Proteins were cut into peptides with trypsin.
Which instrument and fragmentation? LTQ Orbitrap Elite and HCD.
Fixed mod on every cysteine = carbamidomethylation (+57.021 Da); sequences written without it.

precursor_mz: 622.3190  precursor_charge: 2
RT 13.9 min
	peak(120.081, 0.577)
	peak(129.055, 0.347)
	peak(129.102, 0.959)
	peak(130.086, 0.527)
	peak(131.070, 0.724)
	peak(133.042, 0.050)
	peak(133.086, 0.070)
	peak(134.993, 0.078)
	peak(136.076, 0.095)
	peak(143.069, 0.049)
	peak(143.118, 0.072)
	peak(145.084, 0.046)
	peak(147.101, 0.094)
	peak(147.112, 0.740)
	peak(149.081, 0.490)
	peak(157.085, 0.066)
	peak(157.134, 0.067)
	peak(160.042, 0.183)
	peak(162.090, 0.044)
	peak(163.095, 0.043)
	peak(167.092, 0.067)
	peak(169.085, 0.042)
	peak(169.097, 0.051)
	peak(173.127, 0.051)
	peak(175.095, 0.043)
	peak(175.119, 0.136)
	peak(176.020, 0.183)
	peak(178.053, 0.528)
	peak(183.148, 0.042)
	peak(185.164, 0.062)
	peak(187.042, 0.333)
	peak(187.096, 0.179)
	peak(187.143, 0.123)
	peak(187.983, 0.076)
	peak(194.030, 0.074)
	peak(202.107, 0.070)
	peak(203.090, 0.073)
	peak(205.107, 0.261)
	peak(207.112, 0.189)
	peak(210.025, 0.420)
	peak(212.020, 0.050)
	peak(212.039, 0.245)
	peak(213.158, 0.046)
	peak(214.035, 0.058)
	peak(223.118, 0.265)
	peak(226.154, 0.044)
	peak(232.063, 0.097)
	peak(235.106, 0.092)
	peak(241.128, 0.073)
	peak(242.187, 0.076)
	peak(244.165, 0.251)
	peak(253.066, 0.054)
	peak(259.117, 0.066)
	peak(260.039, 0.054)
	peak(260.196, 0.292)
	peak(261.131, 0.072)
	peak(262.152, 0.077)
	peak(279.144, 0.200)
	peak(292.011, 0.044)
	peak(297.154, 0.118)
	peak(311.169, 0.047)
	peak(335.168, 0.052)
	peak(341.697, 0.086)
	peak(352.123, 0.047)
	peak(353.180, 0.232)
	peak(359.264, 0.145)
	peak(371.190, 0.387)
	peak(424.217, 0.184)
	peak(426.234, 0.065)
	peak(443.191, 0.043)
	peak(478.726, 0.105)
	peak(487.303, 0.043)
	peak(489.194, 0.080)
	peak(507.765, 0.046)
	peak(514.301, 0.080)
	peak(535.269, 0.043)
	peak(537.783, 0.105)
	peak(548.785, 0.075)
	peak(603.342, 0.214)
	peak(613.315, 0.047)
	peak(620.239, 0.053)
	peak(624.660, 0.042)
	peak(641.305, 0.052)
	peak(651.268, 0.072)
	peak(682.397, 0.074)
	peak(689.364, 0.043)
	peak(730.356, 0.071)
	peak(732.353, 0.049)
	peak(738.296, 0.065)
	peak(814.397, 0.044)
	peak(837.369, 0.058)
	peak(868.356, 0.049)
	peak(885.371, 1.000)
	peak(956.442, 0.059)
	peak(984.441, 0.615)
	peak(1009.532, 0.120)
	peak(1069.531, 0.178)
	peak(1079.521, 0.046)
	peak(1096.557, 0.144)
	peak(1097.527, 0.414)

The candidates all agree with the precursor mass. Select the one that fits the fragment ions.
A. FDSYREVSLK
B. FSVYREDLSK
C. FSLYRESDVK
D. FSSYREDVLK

Candidate D.

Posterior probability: 99%
Explained peaks: 885.371 [b7] | 129.102 [y1-H2O] | 147.112 [y1] | 984.441 [b8] | 120.081 [imm F] | 130.086 [y1-NH3] | 1097.527 [b9] | 260.196 [y2] | 603.342 [y5] | 207.112 [a2] | 1069.531 [a9] | 359.264 [y3] | 1096.557 [y9] | 1009.532 [y8] | 136.076 [imm Y] | 235.106 [b2] | 242.187 [y2-H2O] | 548.785 [y9(2+)] | 956.442 [a8] | 641.305 [b5] | 868.356 [b7-NH3] | 613.315 [prec-H2O(2+)] | 1079.521 [b9-H2O] | 443.191 [b7(2+)]